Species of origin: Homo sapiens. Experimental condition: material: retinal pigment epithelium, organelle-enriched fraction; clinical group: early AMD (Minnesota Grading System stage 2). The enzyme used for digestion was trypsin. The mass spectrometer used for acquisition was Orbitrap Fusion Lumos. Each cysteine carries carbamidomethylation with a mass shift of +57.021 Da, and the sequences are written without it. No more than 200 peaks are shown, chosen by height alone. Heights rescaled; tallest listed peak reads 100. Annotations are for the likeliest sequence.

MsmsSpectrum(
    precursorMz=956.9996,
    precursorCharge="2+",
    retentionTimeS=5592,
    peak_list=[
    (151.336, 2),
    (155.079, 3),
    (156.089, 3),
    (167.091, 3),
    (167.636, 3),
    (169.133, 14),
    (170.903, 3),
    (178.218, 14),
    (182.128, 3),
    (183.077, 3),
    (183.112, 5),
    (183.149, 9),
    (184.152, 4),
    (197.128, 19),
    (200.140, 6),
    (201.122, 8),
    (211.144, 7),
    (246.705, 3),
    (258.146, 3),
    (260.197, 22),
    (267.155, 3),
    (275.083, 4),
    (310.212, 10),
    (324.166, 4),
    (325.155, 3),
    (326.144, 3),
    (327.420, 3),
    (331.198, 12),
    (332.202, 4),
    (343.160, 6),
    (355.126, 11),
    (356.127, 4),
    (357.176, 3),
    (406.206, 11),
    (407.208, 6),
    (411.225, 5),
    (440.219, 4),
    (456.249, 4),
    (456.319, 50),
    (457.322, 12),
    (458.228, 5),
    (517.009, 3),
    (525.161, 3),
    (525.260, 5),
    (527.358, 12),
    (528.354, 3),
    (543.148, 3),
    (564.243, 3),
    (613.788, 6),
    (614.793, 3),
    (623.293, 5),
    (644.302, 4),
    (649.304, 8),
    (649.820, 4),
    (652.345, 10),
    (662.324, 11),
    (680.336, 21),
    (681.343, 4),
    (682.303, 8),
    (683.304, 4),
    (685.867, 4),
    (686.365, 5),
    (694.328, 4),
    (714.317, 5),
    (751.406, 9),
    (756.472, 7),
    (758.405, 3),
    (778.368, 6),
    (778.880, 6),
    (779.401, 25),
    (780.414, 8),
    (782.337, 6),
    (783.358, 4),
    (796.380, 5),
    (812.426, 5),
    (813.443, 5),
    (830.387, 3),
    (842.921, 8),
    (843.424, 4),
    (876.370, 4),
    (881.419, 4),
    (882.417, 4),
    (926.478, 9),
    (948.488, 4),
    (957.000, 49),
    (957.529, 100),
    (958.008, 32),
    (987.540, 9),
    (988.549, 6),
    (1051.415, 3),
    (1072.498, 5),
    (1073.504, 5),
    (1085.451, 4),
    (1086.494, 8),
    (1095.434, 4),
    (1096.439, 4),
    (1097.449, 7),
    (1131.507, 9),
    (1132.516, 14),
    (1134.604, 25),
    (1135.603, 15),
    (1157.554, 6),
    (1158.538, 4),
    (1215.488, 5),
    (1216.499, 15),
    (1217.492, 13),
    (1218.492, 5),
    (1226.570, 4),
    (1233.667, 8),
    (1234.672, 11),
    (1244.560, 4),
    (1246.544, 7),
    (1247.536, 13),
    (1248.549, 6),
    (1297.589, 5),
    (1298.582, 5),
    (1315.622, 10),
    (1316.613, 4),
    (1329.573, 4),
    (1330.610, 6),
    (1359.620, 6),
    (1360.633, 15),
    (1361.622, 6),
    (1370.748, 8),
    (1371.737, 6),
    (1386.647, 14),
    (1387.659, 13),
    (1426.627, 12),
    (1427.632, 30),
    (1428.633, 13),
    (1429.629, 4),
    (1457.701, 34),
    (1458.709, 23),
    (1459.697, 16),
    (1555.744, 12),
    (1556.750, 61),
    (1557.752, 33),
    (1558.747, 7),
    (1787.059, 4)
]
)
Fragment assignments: 260.197 y2, 456.319 y4, 527.358 y5, 756.472 y8, 987.540 y10, 1134.604 y11, 1233.667 y12, 1370.748 y13, 685.867 y13²⁺, 343.160 b4, 456.249 b5, 680.336 b7, 779.401 b8, 926.478 b9, 1086.494 b10, 1157.554 b11, 1244.560 b12, 1315.622 b13, 1386.647 b14, 1457.701 b15, 325.155 b4-H2O, 525.260 b6-H2O, 662.324 b7-H2O, 1226.570 b12-H2O, 613.788 b12-H2O²⁺, 1297.589 b13-H2O, 649.304 b13-H2O²⁺, 200.140 a3, 652.345 a7, 948.488 precursor-NH3²⁺, 957.000 precursor²⁺, 310.212 int. PVI, 324.166 int. SHV, 357.176 int. GADL, 457.322 y4 isotope, 681.343 b7 isotope, 686.365 y13²⁺ isotope, 988.549 y10 isotope, 1135.603 y11 isotope, 1234.672 y12 isotope, 1298.582 b13-H2O isotope, 1387.659 b14 isotope, 1458.709 b15 isotope
Best candidate: VGADLSHVFCASAAAPVIK
Probability: 99%
PTMs: only the fixed ones | Chemical formula: C85H137N23O25S | Theoretical neutral mass: 1911.9877 Da | Mass error: -1.6 ppm | Matched intensity: 39% | Backbone bonds with an ion: 13 of 18 | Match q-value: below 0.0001 | From protein: ATP-dependent (S)-NAD(P)H-hydrate dehydratase (NAXD, Q8IW45) | Position in protein: 99-117 | Protein's organism: Homo sapiens